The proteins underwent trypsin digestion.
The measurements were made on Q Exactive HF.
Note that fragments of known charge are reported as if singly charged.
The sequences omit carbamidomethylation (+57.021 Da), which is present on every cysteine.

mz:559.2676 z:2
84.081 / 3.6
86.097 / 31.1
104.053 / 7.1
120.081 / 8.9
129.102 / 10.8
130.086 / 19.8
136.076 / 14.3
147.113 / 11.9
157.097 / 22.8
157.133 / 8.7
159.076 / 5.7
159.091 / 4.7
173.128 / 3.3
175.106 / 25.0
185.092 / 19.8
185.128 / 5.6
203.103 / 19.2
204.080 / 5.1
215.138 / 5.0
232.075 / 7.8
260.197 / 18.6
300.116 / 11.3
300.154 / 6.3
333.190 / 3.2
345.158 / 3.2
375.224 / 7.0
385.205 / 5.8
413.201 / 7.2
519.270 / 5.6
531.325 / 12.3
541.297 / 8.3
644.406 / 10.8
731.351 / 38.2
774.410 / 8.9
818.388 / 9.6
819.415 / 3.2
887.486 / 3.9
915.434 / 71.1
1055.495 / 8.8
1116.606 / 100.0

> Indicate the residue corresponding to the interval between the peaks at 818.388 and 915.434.
A residue mass of 97.053, that of proline (P), matches the observed gap of 97.046.

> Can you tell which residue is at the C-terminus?
Lysine [K].

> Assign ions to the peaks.
y1 +K 147.113, y2 +W 333.190, y3 +W 519.270, y5 +PD 731.351, y6 +S 818.388, y7 +P 915.434, b2 +TT 203.103, b3 +P 300.154, y1-H2O 129.102, y1-NH3 130.086, b2-H2O 185.092, a2 175.106, int(SPD) 300.116, imm. K-NH3 84.081, imm. W 159.091

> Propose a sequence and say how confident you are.
TTPSPDWWK
Match confidence: firm, 99%

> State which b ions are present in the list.
b2 and b3.